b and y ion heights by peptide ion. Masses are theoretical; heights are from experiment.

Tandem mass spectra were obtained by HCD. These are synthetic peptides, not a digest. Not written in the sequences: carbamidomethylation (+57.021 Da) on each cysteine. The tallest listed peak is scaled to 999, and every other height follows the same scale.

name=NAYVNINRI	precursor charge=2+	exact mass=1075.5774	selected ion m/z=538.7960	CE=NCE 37
|ProductMz|Relative intensity|assignment|
|---|---|---|
|962.542|50|y(8)|
|891.505|679|y(7)|
|728.441|999|y(6)|
|629.373|969|y(5)|
|515.330|210|y(4)|
|448.219|10|b(4)|
|402.246|230|y(3)|
|349.151|490|b(3)|
|288.203|60|y(2)|
|186.087|430|b(2)|

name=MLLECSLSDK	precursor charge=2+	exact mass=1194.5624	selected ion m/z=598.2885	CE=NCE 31
|ProductMz|Relative intensity|assignment|
|---|---|---|
|1064.529|210|y(9)|
|951.445|999|y(8)|
|934.437|10|b(8)|
|838.361|569|y(7)|
|709.319|400|y(6)|
|549.288|130|y(5)|
|532.768|30|y(9)++|
|487.258|20|b(4)|
|476.226|80|y(8)++|
|462.256|60|y(4)|
|358.216|100|b(3)|
|355.163|20|y(6)++|
|349.172|160|y(3)|
|262.140|40|y(2)|
|245.132|629|b(2)|
|147.113|70|y(1)|

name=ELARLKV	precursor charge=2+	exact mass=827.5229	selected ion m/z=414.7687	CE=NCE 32
|ProductMz|Relative intensity|assignment|
|---|---|---|
|711.451|390|b(6)|
|699.488|270|y(6)|
|586.404|999|y(5)|
|583.356|70|b(5)|
|515.366|100|y(4)|
|470.272|150|b(4)|
|356.229|290|b(6)++|
|246.181|110|y(2)|
|243.134|70|b(2)|
|118.086|180|y(1)|